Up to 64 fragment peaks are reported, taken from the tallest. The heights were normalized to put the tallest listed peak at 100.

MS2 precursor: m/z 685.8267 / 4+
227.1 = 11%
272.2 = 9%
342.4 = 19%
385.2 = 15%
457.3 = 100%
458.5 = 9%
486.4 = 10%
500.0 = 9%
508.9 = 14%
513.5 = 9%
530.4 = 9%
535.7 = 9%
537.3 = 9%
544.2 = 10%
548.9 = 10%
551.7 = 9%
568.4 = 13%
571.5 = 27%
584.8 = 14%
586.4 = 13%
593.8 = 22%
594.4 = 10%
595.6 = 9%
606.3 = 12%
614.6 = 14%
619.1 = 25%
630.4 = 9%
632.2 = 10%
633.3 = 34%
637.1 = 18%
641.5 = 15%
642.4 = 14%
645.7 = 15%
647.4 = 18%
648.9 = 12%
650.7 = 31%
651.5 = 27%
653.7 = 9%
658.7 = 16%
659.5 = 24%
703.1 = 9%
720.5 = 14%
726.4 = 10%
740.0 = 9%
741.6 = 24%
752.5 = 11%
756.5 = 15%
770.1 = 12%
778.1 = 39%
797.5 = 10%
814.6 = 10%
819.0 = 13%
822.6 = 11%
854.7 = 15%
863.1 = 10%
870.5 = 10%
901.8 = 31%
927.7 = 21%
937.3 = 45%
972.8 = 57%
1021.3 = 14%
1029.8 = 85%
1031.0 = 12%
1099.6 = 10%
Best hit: ARLGDASDTEAVDGERGTAANPEPANR (high)
Formula: C109H178N38O45
Intensity explained: 41%
Bond coverage: 11 of 26
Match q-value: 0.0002
Source protein: Centrosomal protein of 170 kDa protein B (Cep170b, Q80U49)
Protein's organism: Mus musculus
Measured neutral mass: 2739.278 Da
What each peak is: y4 (457.3), y4 M+1 (458.5), b10 2+ (508.9), y5 (586.4), b12 2+ (593.8), y14 2+ (720.5), y15 2+ (778.1), y7 (797.5), b16 2+ (822.6), y17 2+ (863.1), b18 2+ (901.8), y18 2+ (927.7), b19 2+ (937.3), b20 2+ (972.8), b21 2+ (1029.8)

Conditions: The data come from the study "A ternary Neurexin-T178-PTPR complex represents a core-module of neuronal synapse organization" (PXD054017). The study covers Mus musculus and Rattus norvegicus. Conditions of this sample: material: brain membrane fraction; treatment: affinity purification with anti-GBRG2; method: Orbitrap Elite, CID top10. Cleavage enzyme: trypsin. Low-resolution MS/MS; allow 0.5 m/z on fragment masses.